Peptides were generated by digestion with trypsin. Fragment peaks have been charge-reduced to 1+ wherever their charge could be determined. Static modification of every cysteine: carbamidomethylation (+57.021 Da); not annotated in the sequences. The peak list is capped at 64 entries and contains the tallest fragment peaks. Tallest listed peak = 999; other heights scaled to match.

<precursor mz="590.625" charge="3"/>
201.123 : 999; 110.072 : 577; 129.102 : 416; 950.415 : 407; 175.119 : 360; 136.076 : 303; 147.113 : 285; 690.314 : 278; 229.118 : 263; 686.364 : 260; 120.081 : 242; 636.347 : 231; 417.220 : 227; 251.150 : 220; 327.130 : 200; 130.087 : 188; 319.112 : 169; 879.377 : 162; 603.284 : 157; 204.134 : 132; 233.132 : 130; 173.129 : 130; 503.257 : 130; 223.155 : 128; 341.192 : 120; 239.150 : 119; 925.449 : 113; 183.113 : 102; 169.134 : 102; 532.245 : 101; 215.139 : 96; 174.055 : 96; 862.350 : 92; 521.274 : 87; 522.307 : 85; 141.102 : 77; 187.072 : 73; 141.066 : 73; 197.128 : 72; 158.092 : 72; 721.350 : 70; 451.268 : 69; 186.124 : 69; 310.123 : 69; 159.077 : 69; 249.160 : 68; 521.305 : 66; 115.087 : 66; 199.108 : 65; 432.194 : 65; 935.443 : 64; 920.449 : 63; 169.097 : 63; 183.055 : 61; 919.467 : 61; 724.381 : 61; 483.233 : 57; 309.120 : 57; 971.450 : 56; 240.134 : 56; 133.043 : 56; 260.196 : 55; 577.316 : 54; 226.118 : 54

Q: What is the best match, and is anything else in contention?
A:
1. HLSLANVDSM[Oxidation]PTFHGK: confident

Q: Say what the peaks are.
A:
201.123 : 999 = none; 110.072 : 577 = H immonium; 129.102 : 416 = y1-H2O; 950.415 : 407 = none; 175.119 : 360 = none; 136.076 : 303 = none; 147.113 : 285 = y1; 690.314 : 278 = none; 229.118 : 263 = none; 686.364 : 260 = y6; 120.081 : 242 = F immonium; 636.347 : 231 = b6; 417.220 : 227 = none; 251.150 : 220 = b2; 327.130 : 200 = none; 130.087 : 188 = y1-NH3; 319.112 : 169 = none; 879.377 : 162 = none; 603.284 : 157 = none; 204.134 : 132 = y2; 233.132 : 130 = none; 173.129 : 130 = none; 503.257 : 130 = none; 223.155 : 128 = a2; 341.192 : 120 = y3; 239.150 : 119 = none; 925.449 : 113 = none; 183.113 : 102 = none; 169.134 : 102 = none; 532.245 : 101 = none; 215.139 : 96 = none; 174.055 : 96 = none; 862.350 : 92 = none; 521.274 : 87 = none; 522.307 : 85 = b5; 141.102 : 77 = none; 187.072 : 73 = none; 141.066 : 73 = none; 197.128 : 72 = none; 158.092 : 72 = none; 721.350 : 70 = none; 451.268 : 69 = b4; 186.124 : 69 = y2-H2O; 310.123 : 69 = none; 159.077 : 69 = none; 249.160 : 68 = none; 521.305 : 66 = none; 115.087 : 66 = none; 199.108 : 65 = none; 432.194 : 65 = none; 935.443 : 64 = none; 920.449 : 63 = b9-NH3; 169.097 : 63 = none; 183.055 : 61 = none; 919.467 : 61 = b9-H2O; 724.381 : 61 = none; 483.233 : 57 = internal PTFH; 309.120 : 57 = none; 971.450 : 56 = none; 240.134 : 56 = none; 133.043 : 56 = none; 260.196 : 55 = none; 577.316 : 54 = none; 226.118 : 54 = none